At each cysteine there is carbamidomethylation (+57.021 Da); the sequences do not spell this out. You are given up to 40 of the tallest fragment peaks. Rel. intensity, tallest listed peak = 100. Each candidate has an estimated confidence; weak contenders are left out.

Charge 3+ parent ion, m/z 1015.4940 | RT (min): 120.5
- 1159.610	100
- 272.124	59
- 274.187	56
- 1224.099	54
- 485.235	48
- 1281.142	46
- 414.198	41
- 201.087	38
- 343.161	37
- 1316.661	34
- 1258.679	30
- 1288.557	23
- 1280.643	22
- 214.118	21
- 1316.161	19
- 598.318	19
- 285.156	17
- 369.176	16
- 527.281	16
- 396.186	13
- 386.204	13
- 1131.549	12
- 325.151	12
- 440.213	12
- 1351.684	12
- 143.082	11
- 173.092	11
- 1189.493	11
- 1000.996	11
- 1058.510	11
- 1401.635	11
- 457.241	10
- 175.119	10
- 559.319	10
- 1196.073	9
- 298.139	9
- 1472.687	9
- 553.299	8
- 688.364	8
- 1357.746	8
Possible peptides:
1) AEAAAALGQFDFAGDDHVVPFQVEGLDVR (0.99)
Modified residues: none
Formula: C136H202N36O44
Explained intensity: 64%
Bonds covered: 14 of 28
Observed mass: 3043.460 Da
Fragment assignments:
143.082  int. AA
173.092  a2
175.119  y1
201.087  b2
214.118  int. AAA
272.124  b3
274.187  y2
285.156  int. AAAA
325.151  b4-H2O
343.161  b4
386.204  a5
396.186  b5-H2O
414.198  b5
457.241  a6
485.235  b6
559.319  y5
598.318  b7
688.364  y6
1131.549  y20++
1159.610  y10
1258.679  y11
1357.746  y12

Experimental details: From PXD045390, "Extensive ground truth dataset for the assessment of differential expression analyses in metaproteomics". Protein cleavage by trypsin. Instrument: Orbitrap Exploris 480; fragmentation: HCD.